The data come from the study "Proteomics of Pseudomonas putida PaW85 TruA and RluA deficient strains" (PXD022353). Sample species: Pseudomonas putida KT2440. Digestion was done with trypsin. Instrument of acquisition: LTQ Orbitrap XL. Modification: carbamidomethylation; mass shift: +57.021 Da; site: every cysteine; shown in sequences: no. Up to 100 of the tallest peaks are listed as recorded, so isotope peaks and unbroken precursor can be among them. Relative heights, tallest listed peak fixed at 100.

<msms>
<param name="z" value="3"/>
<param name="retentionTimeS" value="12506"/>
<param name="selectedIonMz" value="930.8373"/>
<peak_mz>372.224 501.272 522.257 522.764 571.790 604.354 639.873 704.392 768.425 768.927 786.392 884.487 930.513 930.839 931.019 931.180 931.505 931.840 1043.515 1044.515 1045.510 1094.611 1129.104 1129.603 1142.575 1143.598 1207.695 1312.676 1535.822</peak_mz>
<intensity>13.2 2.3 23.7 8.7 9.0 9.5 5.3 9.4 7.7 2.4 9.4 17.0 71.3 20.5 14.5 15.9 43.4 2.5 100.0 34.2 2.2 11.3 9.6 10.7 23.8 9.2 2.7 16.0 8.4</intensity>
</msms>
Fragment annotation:
522.257 y9(2+)
522.764 y9(2+) iso1
571.790 y10(2+)
604.354 b11(2+)
639.873 b12(2+)
704.392 b13(2+)
768.425 b15(2+)
768.927 b15(2+) iso1
884.487 b8
930.839 prec(3+)
931.180 prec(3+) iso1
1043.515 y9
1044.515 y9 iso1
1045.510 y9 iso2
1094.611 b10
1142.575 y10
1143.598 b22(2+)
1207.695 b11
1312.676 y12
1535.822 b15
Potential peptides:
* GRILDDTLPLLAEAGIVPTENPDKSR: strong
PTMs: none
Chemical formula: C121H204N34O41
Explained intensity: 66%
Bonds covered: 10 of 25
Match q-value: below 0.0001
Protein's organism: Pseudomonas putida
Neutral mass: 2789.490 Da
Order not fixed by the main ion series: G1-L8, P9-L10, P18-P22, D23-R26